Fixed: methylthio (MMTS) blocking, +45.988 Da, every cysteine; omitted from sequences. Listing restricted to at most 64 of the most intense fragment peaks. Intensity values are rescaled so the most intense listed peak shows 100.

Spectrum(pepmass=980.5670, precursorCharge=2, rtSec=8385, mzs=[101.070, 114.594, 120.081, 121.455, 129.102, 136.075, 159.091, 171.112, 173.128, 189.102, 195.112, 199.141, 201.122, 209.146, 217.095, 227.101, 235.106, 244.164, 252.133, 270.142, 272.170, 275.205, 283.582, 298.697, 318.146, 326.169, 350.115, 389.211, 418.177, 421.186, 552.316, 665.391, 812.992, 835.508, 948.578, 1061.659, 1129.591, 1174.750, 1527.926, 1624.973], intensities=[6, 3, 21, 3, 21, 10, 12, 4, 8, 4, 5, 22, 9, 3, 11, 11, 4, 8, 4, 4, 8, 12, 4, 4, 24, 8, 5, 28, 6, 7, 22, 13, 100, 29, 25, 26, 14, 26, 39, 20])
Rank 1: FSTPPQQLILGIIYNKK
Probability: 0.99
PTMs: none; Error: +0.1 ppm; Backbone bonds with an ion: 10 of 16; Observed mass: 1959.119 Da
Fragment assignments:
812.99,y14²⁺
1527.93,y13
835.51,y7
1061.66,y9
1174.75,y10
948.58,y8
318.15,b3-H2O
552.32,y4
120.08,F immonium
129.10,y1-H2O
1624.97,y14
665.39,y5
275.21,y2
217.10,b2-H2O
136.08,Y immonium
101.07,Q immonium
195.11,int PP
171.11,int LG
235.11,b2

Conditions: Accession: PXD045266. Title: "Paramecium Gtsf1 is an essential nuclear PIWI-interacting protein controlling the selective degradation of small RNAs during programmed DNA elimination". Source organism: Paramecium triaurelia. Sample conditions: strain: 51; material: whole cells; time: about 1.5 h before onset of autogamy; extract: anti-FLAG immunoprecipitation. The digest was prepared with trypsin. Instrument: LTQ Orbitrap Elite.